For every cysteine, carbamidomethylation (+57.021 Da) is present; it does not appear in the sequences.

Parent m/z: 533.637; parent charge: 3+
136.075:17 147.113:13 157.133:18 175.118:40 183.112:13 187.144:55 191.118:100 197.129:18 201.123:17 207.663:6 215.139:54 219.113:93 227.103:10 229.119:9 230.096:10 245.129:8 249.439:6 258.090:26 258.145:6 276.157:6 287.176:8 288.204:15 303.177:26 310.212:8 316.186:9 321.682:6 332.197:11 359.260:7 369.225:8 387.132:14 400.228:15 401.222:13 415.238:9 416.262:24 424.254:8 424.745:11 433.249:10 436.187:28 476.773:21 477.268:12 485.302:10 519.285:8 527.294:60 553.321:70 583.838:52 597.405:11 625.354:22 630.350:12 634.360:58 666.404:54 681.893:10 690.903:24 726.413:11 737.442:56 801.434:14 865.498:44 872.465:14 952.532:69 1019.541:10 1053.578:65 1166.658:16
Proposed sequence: FALTLTSQALHIQR, 0.99
Modifications: none
Chemical formula: C72H119N21O20
Calculated monoisotopic mass: 1597.8940 Da
Matched intensity: 74%
Cleavages seen: 13 of 13
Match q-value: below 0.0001
Fragment annotation:
175.118: y1
303.177: y2
416.262: y3
553.321: y4
666.404: y5
737.442: y6
369.225: y6^2+
865.498: y7
952.532: y8
476.773: y8^2+
1053.578: y9
527.294: y9^2+
1166.658: y10
583.838: y10^2+
634.360: y11^2+
690.903: y12^2+
726.413: y13^2+
219.113: b2
332.197: b3
433.249: b4
424.745: y7-NH3^2+
625.354: y11-H2O^2+
681.893: y12-H2O^2+
415.238: b4-H2O
191.118: a2
187.144: int(LT-CO)
197.129: int(LT-H2O)
215.139: int(LT)
316.186: int(TLT)

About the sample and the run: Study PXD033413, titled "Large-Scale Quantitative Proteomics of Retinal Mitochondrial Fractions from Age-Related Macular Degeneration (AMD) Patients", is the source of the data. organism=Homo sapiens. The sample: material: retinal pigment epithelium, organelle-enriched fraction; clinical group: no AMD (Minnesota Grading System stage 1). Proteolysis: trypsin. Mass spectrometer used: Orbitrap Fusion Lumos.